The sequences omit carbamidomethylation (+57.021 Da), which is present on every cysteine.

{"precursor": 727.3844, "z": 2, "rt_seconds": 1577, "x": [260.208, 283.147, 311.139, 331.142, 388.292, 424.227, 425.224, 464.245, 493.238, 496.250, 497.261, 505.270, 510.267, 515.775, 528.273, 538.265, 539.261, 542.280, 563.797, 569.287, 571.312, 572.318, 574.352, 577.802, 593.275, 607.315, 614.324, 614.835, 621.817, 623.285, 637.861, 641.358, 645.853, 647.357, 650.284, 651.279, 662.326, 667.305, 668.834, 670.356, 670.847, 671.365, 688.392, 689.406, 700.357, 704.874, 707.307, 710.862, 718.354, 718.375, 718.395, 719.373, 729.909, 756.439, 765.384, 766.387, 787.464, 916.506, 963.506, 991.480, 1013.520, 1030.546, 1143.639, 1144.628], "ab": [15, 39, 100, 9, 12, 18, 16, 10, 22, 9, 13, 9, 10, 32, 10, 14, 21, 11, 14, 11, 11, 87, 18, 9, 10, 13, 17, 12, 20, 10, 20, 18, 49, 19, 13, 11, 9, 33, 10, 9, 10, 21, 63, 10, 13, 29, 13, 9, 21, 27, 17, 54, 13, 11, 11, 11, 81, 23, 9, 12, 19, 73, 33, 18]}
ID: YFINEVNADKIK - 99%
Modified residues: none
Elemental formula: C67H104N16O20
Precursor error: -4.8 ppm
Residues the ladder does not order: A8-D9, K10-K12
Peak annotations:
mz,ion
283.147,a2
311.139,b2
388.292,y3
424.227,b3
510.267,a4
515.775,y9 2+
538.265,b4
572.318,y10 2+
574.352,y5
645.853,y11 2+
650.284,b5-NH3
667.305,b5
671.365,y6-NH3
688.392,y6
718.375,p-H2O 2+
766.387,b6
787.464,y7
916.506,y8
1013.520,y9-NH3
1030.546,y9
1143.639,y10

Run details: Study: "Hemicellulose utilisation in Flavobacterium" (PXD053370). The sample comes from Flavobacterium sp. F52. Experimental condition: strain: DSM2064 (UW101); material: whole cells; medium: minimal A medium with glucose. Cleaved with trypsin. Acquisition was done on Orbitrap Fusion.